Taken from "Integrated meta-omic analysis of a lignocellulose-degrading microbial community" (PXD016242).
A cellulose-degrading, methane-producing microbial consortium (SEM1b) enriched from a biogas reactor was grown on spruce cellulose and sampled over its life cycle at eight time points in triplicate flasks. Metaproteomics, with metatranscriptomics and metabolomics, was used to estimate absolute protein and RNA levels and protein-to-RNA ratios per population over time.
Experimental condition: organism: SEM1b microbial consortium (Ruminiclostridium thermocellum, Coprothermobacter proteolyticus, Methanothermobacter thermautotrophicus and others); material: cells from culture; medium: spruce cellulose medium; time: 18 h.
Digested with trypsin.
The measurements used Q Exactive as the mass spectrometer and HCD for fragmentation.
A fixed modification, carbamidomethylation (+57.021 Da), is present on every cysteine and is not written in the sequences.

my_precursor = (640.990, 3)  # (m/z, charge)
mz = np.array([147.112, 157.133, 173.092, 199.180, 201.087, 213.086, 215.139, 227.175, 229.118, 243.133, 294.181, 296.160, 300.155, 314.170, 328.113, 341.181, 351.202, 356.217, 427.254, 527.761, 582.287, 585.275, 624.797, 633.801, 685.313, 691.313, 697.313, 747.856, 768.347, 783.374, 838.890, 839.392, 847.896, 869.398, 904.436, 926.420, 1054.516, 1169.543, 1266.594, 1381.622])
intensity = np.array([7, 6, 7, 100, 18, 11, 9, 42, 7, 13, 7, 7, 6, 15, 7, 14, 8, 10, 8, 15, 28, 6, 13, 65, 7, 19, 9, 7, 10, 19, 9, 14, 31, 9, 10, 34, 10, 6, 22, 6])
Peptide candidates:
1) LLEAIDPDKGTADSGSGFK (confidence 99%)
Elemental formula: C83H133N21O31 | Intensity explained: 98% | Backbone bonds with an ion: 16 of 18 | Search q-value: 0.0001 | From protein: YvlB/LiaX N-terminal domain-containing protein (Cthe_2130, A3DHA6) | Position in protein: 57-75 | Residues the ladder does not order: S14-S16
Matched peaks: 147.112 (y1); 294.181 (y2); 351.202 (y3); 582.287 (y6); 697.313 (y7); 768.347 (y8); 869.398 (y9); 926.420 (y10); 1054.516 (y11); 527.761 (y11++); 1169.543 (y12); 585.275 (y12++); 1266.594 (y13); 633.801 (y13++); 1381.622 (y14); 691.313 (y14++); 747.856 (y15++); 783.374 (y16++); 847.896 (y17++); 904.436 (y18++); 227.175 (b2); 356.217 (b3); 427.254 (b4); 624.797 (y13-H2O++); 838.890 (y17-H2O++); 199.180 (a2); 173.092 (internal TA); 201.087 (internal EA); 213.086 (internal DP); 215.139 (internal LE-CO); 229.118 (internal ID); 243.133 (internal LE); 296.160 (internal LEA-H2O); 300.155 (internal AID); 314.170 (internal LEA); 328.113 (internal DPD); 341.181 (internal PDK); 839.392 (y17-H2O++ isotope)